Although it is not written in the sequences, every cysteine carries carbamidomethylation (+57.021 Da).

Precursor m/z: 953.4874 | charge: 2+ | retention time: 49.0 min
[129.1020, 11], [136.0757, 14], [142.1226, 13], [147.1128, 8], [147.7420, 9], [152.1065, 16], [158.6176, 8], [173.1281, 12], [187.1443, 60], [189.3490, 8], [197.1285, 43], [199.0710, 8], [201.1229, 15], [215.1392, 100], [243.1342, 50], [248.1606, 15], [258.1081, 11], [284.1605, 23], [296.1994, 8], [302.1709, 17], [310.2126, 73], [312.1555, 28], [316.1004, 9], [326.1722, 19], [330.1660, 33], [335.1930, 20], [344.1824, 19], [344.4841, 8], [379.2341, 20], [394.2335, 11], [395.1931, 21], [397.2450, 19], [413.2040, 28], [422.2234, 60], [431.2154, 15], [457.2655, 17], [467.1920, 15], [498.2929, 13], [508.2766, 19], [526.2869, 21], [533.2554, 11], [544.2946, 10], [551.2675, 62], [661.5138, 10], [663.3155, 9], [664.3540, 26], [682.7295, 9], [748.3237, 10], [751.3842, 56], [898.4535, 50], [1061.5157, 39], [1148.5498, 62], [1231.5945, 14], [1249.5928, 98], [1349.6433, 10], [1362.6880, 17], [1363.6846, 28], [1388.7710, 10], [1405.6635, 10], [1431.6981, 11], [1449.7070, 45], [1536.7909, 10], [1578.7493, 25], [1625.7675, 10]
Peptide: LTLESLTSYFSIESSTK [0.99]
Theoretical neutral mass: 1904.9619 Da
Error: -0.9 ppm
Backbone bonds with an ion: 15 of 16
Precursor neutral mass: 1904.960 Da
Residues the ladder does not order: L1-T2
Matched peaks: y1 (147.1128), y2 (248.1606), y3 (335.1930), y4 (422.2234), y5 (551.2675), y6 (664.3540), y7 (751.3842), y8 (898.4535), y9 (1061.5157), y10 (1148.5498), y11 (1249.5928), y12 (1362.6880), y13 (1449.7070), y14 (1578.7493), b2 (215.1392), b4 (457.2655), b5 (544.2946), y1-H2O (129.1020), y5-H2O (533.2554), y11-H2O (1231.5945), y13-H2O (1431.6981), b2-H2O (197.1285), b3-H2O (310.2126), b5-H2O (526.2869), a2 (187.1443), int. SL-CO (173.1281), int. SL (201.1229), int. LE (243.1342), int. SLT-H2O (284.1605), int. SLT (302.1709), int. LES-H2O (312.1555), int. TLE-H2O (326.1722), int. LES (330.1660), int. TLE (344.1824), int. TLES (431.2154), Imm-Y (136.0757), y12 isotope (1363.6846)

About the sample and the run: Digestion: trypsin. Mass spectrometer used: Q Exactive.